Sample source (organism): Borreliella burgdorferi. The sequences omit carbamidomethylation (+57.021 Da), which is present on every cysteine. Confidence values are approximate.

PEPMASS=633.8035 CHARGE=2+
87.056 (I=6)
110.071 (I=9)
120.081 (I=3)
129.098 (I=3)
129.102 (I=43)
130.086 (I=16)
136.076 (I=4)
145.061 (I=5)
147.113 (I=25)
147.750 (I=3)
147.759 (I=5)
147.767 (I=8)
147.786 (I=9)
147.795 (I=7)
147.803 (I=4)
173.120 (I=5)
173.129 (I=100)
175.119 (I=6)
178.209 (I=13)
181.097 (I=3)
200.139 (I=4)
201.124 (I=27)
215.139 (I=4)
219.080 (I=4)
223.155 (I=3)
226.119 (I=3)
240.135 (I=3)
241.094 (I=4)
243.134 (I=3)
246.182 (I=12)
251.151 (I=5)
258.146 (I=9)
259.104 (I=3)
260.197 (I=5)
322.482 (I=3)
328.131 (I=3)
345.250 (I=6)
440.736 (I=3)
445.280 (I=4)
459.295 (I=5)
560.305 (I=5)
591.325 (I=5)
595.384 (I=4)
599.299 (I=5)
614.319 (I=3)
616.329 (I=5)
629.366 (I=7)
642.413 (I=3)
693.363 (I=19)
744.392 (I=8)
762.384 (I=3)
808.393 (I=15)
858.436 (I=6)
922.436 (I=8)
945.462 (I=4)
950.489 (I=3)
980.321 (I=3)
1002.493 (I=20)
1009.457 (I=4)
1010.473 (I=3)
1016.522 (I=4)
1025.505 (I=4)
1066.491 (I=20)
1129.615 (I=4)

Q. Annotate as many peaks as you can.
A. 173.129 a2, 129.102 y1-H2O, 201.124 b2, 147.113 y1, 1002.493 y10-CH4SO, 1066.491 y10, 693.363 y6, 130.086 y1-NH3, 808.393 y7, 246.182 y2, 258.146 b3, 744.392 y7-CH4SO, 922.436 y8, 629.366 y6-CH4SO, 87.056 imm. N, 858.436 y8-CH4SO, 345.250 y3, 459.295 y4, 145.061 internal-GS, 1009.457 y9, 241.094 internal-GSN-H2O, 945.462 y9-CH4SO, 240.135 b3-H2O, 1010.473 y9 13C, 259.104 internal-GSN

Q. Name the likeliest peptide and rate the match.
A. SLGSNN[Deamidated]SM[Oxidation]NVVK
Est. probability: 98%